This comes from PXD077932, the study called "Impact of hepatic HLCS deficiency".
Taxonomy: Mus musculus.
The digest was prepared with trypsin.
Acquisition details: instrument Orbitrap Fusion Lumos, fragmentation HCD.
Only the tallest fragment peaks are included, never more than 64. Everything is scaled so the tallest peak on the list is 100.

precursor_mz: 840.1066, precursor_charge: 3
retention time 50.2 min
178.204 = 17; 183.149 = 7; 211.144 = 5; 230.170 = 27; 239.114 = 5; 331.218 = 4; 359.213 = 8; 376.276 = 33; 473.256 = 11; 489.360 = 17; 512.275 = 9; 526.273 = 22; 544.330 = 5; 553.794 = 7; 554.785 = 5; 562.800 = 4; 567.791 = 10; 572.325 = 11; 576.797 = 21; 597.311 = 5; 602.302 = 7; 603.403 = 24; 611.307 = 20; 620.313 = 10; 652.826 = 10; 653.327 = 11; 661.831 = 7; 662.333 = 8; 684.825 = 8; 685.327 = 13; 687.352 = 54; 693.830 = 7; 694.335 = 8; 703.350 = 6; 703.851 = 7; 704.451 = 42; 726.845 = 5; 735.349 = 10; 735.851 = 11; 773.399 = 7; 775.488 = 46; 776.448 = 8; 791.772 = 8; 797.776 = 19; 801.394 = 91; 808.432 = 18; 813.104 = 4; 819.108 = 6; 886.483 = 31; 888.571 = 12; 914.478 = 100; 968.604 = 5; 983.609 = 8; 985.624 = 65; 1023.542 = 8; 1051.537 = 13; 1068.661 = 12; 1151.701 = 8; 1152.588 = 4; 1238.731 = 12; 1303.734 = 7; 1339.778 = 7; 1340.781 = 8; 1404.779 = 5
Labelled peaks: y1 (376.276), y2 (489.360), y3 (603.403), y4 (704.451), y5 (775.488), y6 (888.571), y7 (985.624), b1 (359.213), b2 (473.256), b3 (572.325), b4 (687.352), b5 (801.394), b6 (914.478), b7 (1051.537), b7^2 (526.273), b8 (1152.588), b8^2 (576.797), b9^2 (620.313), b10^2 (693.830), y7-NH3 (968.604), y8-CH4SO (1068.661), b8-H2O^2 (567.791), b9-H2O^2 (611.307), b10-H2O^2 (684.825), a1 (331.218), a3 (544.330), a5 (773.399), a6 (886.483), a7 (1023.542), internal-PL-CO (183.149), internal-PL (211.144), internal-HT (239.114), tag ion (230.170), b10-H2O^2 13C (685.327), b10^2 13C (694.335)
What it could be:
1. [TMT6plex]-ENVDNLHTSM[Oxidation]M[Oxidation]PLATNLK[TMT6plex] (confident, 99%)
Mass error: +0.3 ppm | Matched intensity: 76% | Cleavages seen: 17 of 17 | Organism: Mus musculus | Observed mass: 2517.298 Da